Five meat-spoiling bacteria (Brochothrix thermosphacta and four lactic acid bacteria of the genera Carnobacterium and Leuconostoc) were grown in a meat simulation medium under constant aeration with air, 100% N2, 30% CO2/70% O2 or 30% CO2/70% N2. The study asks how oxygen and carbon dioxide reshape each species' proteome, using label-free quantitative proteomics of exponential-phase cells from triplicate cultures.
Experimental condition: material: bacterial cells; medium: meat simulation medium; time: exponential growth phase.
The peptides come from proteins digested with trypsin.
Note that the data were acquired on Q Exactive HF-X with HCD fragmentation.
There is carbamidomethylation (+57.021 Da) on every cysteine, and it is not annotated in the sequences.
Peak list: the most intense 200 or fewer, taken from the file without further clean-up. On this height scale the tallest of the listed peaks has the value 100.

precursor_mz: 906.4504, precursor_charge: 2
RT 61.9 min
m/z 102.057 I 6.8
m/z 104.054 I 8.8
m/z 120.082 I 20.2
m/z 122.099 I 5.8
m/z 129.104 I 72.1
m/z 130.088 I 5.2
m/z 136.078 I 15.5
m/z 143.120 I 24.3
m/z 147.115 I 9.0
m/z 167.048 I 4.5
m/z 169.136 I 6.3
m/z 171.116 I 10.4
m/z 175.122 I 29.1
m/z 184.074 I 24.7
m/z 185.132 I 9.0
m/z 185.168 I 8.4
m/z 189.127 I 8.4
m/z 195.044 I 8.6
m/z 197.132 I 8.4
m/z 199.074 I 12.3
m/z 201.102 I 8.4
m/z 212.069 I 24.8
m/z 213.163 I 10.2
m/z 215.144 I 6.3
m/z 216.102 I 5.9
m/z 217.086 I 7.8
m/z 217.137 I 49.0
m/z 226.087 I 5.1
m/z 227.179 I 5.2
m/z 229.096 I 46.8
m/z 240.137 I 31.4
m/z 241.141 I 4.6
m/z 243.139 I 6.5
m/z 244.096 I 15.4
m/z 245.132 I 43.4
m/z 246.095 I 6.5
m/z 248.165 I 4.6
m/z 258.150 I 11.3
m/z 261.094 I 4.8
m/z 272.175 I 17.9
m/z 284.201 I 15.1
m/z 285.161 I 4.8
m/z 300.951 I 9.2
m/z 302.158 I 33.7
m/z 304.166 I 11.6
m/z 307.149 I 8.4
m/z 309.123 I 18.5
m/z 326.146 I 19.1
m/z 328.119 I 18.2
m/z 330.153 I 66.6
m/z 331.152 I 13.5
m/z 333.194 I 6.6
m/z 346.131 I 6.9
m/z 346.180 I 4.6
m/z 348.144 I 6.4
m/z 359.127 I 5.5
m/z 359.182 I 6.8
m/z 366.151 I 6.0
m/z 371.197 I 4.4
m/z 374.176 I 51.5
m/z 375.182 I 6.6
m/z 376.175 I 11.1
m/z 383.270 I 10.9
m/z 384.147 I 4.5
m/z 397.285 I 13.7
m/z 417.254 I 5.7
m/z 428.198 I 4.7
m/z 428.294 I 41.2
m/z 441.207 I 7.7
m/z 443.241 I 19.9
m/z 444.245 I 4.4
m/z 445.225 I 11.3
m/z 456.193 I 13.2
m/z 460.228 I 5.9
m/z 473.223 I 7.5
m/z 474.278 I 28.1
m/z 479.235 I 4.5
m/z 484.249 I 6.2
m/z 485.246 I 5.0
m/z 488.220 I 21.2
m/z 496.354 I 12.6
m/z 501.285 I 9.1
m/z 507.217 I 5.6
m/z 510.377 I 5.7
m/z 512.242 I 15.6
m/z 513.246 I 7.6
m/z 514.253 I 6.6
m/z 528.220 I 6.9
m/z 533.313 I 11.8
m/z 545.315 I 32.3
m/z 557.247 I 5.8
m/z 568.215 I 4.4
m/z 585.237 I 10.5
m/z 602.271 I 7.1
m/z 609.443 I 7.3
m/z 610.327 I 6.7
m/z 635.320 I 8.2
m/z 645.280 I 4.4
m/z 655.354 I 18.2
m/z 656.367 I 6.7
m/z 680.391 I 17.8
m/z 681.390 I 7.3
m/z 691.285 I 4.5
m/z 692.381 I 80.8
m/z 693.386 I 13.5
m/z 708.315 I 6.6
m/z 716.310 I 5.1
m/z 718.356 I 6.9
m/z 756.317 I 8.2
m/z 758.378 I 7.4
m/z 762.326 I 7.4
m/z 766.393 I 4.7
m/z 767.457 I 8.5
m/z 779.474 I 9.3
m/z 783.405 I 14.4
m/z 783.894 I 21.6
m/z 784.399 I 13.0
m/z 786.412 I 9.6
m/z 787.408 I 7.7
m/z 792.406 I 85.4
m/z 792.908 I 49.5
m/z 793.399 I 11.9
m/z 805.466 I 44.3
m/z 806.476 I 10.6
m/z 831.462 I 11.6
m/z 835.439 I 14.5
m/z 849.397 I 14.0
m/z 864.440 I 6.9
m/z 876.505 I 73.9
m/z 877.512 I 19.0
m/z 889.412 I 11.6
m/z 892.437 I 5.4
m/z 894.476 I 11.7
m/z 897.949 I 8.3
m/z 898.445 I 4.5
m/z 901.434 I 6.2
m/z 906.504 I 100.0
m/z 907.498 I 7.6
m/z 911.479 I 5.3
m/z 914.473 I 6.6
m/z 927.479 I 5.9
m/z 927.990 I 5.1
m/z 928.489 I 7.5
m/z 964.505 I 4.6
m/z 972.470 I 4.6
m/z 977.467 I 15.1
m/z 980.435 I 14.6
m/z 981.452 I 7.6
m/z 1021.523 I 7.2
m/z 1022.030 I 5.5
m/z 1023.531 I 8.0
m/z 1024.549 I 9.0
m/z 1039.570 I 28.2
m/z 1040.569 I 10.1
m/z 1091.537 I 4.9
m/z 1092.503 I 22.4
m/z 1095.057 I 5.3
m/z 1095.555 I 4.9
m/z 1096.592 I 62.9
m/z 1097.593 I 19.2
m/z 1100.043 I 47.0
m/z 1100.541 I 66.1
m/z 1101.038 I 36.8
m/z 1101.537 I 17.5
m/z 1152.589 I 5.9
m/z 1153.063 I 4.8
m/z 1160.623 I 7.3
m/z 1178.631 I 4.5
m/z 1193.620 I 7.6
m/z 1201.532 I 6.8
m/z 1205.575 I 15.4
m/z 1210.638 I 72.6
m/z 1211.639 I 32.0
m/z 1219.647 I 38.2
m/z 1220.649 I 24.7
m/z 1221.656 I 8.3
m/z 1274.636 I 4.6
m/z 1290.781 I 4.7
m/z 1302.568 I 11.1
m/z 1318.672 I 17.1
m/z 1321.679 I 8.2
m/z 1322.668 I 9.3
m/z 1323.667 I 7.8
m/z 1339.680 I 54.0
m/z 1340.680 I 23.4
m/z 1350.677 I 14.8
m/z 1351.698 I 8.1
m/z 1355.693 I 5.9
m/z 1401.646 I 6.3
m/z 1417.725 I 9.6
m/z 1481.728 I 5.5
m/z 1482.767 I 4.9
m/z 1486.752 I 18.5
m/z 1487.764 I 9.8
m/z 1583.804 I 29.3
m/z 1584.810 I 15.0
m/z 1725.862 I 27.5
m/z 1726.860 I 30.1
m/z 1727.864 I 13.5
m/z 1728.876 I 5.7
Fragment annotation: y1 +R at 175.122; y2 +E at 304.166; y3 +L at 417.254; y4 +G at 474.278; y5 +A at 545.315; y6 +F at 692.381; y7 +I at 805.466; y8 +A at 876.505; y9 +Y at 1039.570; y10 +G at 1096.592; y11 +N at 1210.638; y12 +E at 1339.680; y13 +F at 1486.752; y14 +P at 1583.804; y14^2+ at 792.406; b2 +NN at 229.096; b3 +P at 326.146; b4 +F at 473.223; b6 +EN at 716.310; y11-NH3 at 1193.620; y12-H2O at 1321.679; y14-H2O^2+ at 783.405; y14-NH3^2+ at 783.894; b2-NH3 at 212.069; b3-NH3 at 309.123; b4-NH3 at 456.193; b5-NH3 at 585.237; a2 at 201.102; a4 at 445.225; GL-CO internal at 143.120; GL internal at 171.116; AI internal at 185.132; LE-CO internal at 215.144; EN-CO internal at 216.102; PF-CO internal at 217.137; EN-H2O internal at 226.087; LE internal at 243.139; EN internal at 244.096; PF internal at 245.132; AGLE internal at 371.197; PFE internal at 374.176; NPFE internal at 488.220; immonium E at 102.057; immonium F at 120.082; immonium Y at 136.078; PFE internal isotope at 375.182; y6 isotope at 693.386; y14-NH3^2+ isotope at 784.399; y14^2+ isotope at 792.908; y7 isotope at 806.476; y8 isotope at 877.512; y9 isotope at 1040.569; y10 isotope at 1097.593; y11 isotope at 1211.639; y12 isotope at 1340.680; y13 isotope at 1487.764; y14 isotope at 1584.810
Matches: {"NNPFENGYAIFAGLER": 0.99}
Molecular formula: C82H118N22O25; Mass error: +12.4 ppm; Share of listed intensity explained: 45%; Measured neutral mass: 1810.886 Da; Residues whose order the peaks leave open: none